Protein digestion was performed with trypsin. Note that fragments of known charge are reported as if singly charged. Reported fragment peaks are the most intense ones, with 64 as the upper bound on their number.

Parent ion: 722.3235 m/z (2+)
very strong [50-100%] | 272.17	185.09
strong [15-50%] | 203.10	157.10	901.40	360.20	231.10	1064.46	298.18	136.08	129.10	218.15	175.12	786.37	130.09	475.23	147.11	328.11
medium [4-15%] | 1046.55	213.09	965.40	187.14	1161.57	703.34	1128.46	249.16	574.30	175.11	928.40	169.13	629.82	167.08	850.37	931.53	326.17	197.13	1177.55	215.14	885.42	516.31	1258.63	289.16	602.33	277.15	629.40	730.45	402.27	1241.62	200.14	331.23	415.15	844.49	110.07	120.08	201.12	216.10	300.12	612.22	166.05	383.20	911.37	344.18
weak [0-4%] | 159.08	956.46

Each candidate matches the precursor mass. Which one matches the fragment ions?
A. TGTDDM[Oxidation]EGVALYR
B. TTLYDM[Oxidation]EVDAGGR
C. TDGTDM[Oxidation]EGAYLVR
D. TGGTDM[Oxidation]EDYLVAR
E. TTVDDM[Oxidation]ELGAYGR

Option B.

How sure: confident
Fragment annotation:
m/z 136.08: imm. Y
m/z 175.11: a(2)
m/z 175.12: y(1)
m/z 185.09: b(2)-H2O
m/z 203.10: b(2)
m/z 289.16: y(3)
m/z 298.18: b(3)-H2O
m/z 360.20: y(4)
m/z 475.23: y(5)
m/z 574.30: y(6)
m/z 703.34: y(7)
m/z 786.37: y(8)-CH4SO
m/z 850.37: y(8)
m/z 901.40: y(9)-CH4SO
m/z 965.40: y(9)
m/z 1064.46: y(10)-CH4SO
m/z 1128.46: y(10)
m/z 1177.55: y(11)-CH4SO